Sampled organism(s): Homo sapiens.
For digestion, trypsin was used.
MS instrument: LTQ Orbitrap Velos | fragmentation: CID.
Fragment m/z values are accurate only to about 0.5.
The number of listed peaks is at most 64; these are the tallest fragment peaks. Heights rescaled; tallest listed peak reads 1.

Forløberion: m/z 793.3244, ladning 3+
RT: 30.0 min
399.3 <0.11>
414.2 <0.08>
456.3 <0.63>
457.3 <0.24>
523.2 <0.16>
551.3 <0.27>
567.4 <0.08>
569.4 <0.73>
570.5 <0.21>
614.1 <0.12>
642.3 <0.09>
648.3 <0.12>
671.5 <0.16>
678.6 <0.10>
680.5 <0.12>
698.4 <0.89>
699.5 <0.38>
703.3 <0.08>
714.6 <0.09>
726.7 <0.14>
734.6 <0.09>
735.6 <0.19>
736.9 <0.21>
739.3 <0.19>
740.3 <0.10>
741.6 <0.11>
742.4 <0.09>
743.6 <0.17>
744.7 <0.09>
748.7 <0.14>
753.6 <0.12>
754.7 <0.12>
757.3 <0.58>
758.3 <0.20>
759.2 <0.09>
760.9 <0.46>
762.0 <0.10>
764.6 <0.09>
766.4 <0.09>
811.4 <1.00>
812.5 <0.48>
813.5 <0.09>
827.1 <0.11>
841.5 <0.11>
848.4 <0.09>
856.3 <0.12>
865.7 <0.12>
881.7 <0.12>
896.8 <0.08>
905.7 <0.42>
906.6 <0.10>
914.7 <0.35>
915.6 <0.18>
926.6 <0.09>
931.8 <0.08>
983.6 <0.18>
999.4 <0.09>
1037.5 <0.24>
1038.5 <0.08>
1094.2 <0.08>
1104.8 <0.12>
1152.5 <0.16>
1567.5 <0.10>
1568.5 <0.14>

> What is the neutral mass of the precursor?
First m/z − 1.00728, then × 3: 2376.951 Da.

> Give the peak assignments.
399.3 = y_3, 456.3 = y_4, 569.4 = y_5, 698.4 = y_6, 926.6 = y_8, 983.6 = y_9, 614.1 = y_10^2+, 671.5 = y_11^2+, 914.7 = y_15^2+, 1104.8 = y_17^2+, 736.9 = y_17^3+, 414.2 = b_3, 551.3 = b_4, 648.3 = b_5, 811.4 = b_6, 1037.5 = b_8, 1152.5 = b_9, 905.7 = b_14^2+, 680.5 = y_6-H2O, 1094.2 = b_18-NH3^2+, 457.3 = y_4 iso1, 570.5 = y_5 iso1, 699.5 = y_6 iso1, 812.5 = b_6 iso1, 1038.5 = b_8 iso1

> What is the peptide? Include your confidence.
1) VAY(ph)HPYPEDY(ph)GDIEIGSHR, almost certain

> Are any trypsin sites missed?
The peptide contains none.

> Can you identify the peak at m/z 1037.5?
Ion: b_8. m/z: 1037.5. Corresponds to the first 8 residues (VAYHPYPE), charge 1+.

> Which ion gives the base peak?
The identity of the m/z 811.4 peak is b_6: the first 6 residues (VAYHPY), charge 1+.